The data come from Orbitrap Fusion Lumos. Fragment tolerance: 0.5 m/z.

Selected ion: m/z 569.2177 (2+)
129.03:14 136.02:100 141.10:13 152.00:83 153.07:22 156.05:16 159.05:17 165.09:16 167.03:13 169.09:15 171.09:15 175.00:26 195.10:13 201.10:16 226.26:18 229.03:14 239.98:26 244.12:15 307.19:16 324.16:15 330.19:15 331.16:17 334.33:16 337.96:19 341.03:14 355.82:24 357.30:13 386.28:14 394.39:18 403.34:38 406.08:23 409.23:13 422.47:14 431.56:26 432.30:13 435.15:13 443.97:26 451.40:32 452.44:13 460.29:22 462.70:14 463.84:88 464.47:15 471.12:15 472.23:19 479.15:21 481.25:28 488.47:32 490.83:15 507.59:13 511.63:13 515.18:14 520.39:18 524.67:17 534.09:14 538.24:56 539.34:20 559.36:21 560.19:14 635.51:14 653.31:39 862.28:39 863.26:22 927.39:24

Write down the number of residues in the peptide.
Its length is 9 residues.

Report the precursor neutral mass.
1136.421 Da [(m/z − 1.00728) × 2].

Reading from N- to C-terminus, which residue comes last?
That is arginine (R).

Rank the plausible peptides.
LGS(+79.97)M(+15.99)DSFER
Assignment confidence: 99%

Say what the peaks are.
| m/z | ion |
|---|---|
| 171.09 | b2 |
| 175.00 | y1 |
| 239.98 | b3-H3PO4 |
| 337.96 | b3 |
| 451.40 | y3 |
| 452.44 | y3 13C |
| 463.84 | y8-H3PO4^2 |
| 538.24 | y4 |
| 539.34 | y4 13C |
| 653.31 | y5 |

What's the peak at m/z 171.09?
m/z 171.09 is labelled b2, which refers to the first 2 residues (LG), charge 1+.

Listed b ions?
b2 and b3.

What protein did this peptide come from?
TBC1 domain family member 4 (Tbc1d4, Q8BYJ6), residues 593 to 601.